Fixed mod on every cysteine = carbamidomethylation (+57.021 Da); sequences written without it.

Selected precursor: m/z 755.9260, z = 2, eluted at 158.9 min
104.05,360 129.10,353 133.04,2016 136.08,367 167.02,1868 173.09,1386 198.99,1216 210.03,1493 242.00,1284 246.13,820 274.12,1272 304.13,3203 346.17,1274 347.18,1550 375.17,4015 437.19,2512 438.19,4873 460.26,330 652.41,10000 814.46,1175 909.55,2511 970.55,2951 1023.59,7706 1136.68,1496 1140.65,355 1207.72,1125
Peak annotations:
* 652.41 = y6
* 909.55 = y9
* 1023.59 = y10
* 1136.68 = y11
* 1207.72 = y12
* 173.09 = b2
* 304.13 = b3
* 375.17 = b4
* 274.12 = internal AMA
* 104.05 = Imm-M
Candidate: TAMAINGSIPGPILR
Confidence: moderate, 65%
Competing matches: TAMAINGSLPGPILR [very low, 25%]
Leucine and isoleucine cannot be told apart here.

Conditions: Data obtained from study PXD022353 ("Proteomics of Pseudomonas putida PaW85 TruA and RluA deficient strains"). Sample from Pseudomonas putida KT2440. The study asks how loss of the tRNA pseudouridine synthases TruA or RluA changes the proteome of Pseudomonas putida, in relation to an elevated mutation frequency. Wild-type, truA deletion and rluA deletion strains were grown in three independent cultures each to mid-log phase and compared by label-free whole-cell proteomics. The sample: strain: PaW85 (KT2440 isogenic); material: whole cells; genotype: truA deletion; medium: M9 glucose + casamino acids; time: mid-log phase. Proteins were cut into peptides with trypsin. Instrument used: LTQ Orbitrap XL.